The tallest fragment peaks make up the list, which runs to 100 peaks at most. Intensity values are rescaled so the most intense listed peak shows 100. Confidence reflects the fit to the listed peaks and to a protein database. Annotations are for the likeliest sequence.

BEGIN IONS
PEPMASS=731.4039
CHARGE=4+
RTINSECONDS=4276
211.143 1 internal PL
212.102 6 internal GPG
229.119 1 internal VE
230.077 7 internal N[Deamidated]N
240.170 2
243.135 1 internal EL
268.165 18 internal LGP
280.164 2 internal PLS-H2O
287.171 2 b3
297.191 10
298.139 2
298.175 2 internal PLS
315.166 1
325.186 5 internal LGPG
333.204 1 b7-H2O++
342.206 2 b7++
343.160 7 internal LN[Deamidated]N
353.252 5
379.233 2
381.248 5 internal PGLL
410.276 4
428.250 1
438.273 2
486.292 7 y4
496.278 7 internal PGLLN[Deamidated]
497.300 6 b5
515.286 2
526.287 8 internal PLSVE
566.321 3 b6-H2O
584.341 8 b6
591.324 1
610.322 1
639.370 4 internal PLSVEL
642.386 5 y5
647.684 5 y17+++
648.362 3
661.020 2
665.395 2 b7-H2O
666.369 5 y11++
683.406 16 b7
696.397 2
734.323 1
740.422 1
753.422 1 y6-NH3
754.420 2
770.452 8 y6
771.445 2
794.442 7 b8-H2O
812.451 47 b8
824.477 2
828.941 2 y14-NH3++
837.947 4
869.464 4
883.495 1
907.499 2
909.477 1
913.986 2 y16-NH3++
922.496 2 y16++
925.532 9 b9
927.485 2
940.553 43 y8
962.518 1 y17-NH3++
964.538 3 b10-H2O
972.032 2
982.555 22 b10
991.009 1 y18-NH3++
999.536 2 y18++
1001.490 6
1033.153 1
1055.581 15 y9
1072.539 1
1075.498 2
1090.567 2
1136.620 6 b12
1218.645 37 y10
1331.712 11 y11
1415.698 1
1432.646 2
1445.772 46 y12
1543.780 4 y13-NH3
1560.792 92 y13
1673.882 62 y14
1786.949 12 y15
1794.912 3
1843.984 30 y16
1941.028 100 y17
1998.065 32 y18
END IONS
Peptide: TGKPLSVELGPGLLN[Deamidated]NIYDGIQRPLEK, more likely than not; TGKPLSVELGPGLLNN[Deamidated]IYDGIQRPLEK, less likely
The peaks do not settle the modification site.
Protein match: V-type proton ATPase catalytic subunit A (SMACR_07533, A0A8S8ZUJ3)
Residues: 302-328
Protein's organism: Sordaria macrospora
Neutral mass: 2921.586 Da

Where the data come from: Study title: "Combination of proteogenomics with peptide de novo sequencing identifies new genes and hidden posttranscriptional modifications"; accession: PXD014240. Organism of origin: Sordaria macrospora. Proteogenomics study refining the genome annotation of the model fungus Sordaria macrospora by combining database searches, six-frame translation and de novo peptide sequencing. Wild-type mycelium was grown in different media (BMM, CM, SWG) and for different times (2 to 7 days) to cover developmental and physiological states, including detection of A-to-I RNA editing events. Experimental condition: strain: R19027 (wild type); genotype: wild type; genome: PRJNA391581; material: mycelium; time: 7 days; medium: BMM liquid medium; method: trypsin digestion, pH 8. Proteins were subjected to digestion with trypsin.